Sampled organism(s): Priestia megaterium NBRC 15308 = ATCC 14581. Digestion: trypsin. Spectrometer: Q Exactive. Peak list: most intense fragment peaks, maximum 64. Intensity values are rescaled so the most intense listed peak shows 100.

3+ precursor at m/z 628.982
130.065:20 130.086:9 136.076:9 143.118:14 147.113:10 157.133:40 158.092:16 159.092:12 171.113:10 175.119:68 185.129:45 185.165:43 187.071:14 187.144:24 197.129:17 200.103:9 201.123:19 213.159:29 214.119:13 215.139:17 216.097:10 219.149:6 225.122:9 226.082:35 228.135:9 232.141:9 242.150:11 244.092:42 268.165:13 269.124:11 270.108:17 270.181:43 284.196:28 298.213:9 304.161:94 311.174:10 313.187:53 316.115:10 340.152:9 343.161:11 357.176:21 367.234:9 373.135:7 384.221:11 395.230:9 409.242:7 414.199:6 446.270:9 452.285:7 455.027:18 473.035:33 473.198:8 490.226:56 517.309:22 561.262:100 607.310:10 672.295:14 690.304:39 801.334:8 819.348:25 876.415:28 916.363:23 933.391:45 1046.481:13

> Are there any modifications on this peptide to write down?
Modifications to report: none.

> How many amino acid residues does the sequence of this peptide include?
It has 17 residues.

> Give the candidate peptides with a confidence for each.
LAQLAVNELNEEAGEER
Confidence: 99%

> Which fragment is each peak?
- 143.118: int. AV-CO
- 157.133: a2
- 158.092: y1-NH3
- 171.113: int. AV
- 175.119: y1
- 185.129: b2
- 187.071: int. GE
- 200.103: int. AQ
- 214.119: int. VN
- 216.097: int. NE-CO
- 226.082: int. NE-H2O
- 228.135: int. LN
- 242.150: int. QL
- 244.092: int. NE
- 284.196: int. LAV
- 304.161: y2
- 313.187: b3
- 316.115: int. GEE
- 343.161: int. VNE
- 357.176: int. NEL
- 373.135: int. NEE
- 384.221: int. AQLA
- 409.242: b4-NH3
- 414.199: int. AVNE
- 473.198: y4-NH3
- 490.226: y4
- 561.262: y5
- 672.295: y6-H2O
- 690.304: y6
- 801.334: y7-H2O
- 819.348: y7
- 916.363: y8-NH3
- 933.391: y8
- 1046.481: y9

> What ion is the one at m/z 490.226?
The ion at m/z 490.226 is y4, corresponding to the last 4 residues (GEER), charge 1+.

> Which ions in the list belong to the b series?
b2 and b3.

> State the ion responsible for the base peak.
m/z 561.262 represents y5, namely the last 5 residues (AGEER), charge 1+.